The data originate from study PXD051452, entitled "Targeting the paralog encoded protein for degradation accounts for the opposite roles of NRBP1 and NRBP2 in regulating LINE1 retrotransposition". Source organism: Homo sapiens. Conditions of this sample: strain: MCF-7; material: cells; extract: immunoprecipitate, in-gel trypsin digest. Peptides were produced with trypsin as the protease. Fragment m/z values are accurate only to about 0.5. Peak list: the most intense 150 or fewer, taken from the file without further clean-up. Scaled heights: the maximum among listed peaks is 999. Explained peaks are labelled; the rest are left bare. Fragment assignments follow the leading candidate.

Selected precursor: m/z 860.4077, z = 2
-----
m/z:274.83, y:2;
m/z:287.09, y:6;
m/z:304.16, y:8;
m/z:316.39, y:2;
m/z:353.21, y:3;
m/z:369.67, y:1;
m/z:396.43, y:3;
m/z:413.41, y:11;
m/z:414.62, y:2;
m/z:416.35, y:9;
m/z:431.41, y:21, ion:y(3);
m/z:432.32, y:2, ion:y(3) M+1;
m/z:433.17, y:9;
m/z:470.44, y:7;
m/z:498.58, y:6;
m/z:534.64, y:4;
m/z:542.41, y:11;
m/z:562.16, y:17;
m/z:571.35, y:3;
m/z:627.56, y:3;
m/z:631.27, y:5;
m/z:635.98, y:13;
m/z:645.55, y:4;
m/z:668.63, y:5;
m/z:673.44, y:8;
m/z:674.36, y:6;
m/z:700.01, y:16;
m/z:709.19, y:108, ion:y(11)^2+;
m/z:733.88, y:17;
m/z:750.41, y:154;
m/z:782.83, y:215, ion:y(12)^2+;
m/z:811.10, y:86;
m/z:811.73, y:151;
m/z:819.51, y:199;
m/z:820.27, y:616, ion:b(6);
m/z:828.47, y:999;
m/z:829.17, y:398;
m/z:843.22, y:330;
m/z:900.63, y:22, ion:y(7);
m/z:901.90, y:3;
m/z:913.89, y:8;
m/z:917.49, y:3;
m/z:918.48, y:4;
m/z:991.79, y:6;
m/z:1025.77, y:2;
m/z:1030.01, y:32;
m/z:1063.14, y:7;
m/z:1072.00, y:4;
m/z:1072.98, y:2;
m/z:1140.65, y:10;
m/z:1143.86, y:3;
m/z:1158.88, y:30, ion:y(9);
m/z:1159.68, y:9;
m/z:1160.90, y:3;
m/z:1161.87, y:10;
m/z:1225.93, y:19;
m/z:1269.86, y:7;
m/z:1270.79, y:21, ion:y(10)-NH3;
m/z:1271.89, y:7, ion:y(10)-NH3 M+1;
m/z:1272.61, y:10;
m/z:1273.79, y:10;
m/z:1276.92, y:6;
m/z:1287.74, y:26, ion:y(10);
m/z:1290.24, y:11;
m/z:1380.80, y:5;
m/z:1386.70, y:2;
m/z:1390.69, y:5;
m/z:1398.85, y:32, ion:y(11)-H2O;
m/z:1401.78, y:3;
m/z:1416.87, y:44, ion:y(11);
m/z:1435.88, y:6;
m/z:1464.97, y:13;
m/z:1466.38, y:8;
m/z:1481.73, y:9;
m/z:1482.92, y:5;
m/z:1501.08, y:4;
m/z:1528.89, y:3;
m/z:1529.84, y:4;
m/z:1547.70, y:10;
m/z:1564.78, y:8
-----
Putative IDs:
1) RM(+15.99)EEEERLAEQQR (firm)
PTMs: oxidation on M2; Error: +0.1 ppm; Backbone bonds with an ion: 6 of 12; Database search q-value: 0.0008; Source protein: Plectin (PLEC, Q15149); Protein positions: 1480-1492